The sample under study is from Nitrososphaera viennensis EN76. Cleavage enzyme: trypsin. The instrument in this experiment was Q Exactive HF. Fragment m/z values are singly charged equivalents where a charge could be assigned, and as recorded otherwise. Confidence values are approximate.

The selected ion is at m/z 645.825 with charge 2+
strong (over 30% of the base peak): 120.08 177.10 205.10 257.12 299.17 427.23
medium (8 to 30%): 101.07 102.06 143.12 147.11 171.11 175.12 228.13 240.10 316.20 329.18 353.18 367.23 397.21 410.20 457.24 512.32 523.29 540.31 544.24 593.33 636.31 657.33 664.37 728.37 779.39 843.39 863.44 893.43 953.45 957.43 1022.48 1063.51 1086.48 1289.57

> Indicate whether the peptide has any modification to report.
No, nothing to report.

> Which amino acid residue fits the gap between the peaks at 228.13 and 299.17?
They sit 71.04 apart, and that matches alanine (A) (residue mass 71.04).

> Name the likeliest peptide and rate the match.
INAENIGQFER (prob. 99%)

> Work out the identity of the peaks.
- 101.07: imm(Q)
- 102.06: imm(E)
- 120.08: imm(F)
- 175.12: y1
- 228.13: b2
- 299.17: b3
- 410.20: b4-H2O
- 636.31: y5
- 863.44: y7
- 1063.51: y9